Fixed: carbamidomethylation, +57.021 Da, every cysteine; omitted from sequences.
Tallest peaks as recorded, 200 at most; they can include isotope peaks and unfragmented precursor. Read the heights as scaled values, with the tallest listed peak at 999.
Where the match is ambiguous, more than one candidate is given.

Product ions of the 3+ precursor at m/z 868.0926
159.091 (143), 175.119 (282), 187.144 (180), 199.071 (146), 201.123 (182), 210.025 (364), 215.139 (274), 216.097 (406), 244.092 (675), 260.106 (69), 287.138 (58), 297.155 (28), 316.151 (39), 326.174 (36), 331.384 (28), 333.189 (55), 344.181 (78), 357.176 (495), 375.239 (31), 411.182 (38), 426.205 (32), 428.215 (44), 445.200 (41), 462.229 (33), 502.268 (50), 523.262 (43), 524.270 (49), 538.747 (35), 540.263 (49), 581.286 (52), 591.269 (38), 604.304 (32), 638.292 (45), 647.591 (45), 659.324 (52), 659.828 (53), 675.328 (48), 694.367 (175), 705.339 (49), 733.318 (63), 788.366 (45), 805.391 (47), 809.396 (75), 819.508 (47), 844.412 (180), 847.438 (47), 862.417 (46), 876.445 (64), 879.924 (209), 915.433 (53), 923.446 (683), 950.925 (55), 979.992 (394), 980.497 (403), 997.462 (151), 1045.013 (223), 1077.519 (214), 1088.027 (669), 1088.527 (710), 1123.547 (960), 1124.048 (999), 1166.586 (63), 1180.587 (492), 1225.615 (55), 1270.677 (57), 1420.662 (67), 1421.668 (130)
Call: NEIASEISALQEQLEAREEESAR, 0.99
Theoretical neutral mass: 2601.2518 Da
Intensity explained: 66%
Backbone bonds with an ion: 13 of 22
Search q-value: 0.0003
Protein match: Leucine-rich repeat-containing protein DDB_G0290503 isoform X1 (LOC106569441, A0ABM3CUI0)
Species: Salmo salar
Neutral mass: 2601.256 Da
Peaks accounted for:
ion	m/z
y1	175.119
IS internal	201.123
a2	216.097
b2	244.092
y5-H2O²⁺	287.138
y3	333.189
b3	357.176
b4-NH3	411.182
b4	428.215
y4-NH3	445.200
y4	462.229
y9²⁺	538.747
y5	591.269
y11²⁺	659.324
y11²⁺ 13C	659.828
b8	844.412
precursor-NH3³⁺	862.417
y15²⁺	879.924
b9	915.433
y16²⁺	923.446
y17²⁺	979.992
y17²⁺ 13C	980.497
y19²⁺	1088.027
y19²⁺ 13C	1088.527
y20²⁺	1123.547
y20²⁺ 13C	1124.048

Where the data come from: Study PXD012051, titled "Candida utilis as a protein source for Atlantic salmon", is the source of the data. Sample: Salmo salar. Recorded for this sample: material: blood plasma. Proteolysis: trypsin. Acquisition instrument: Q Exactive.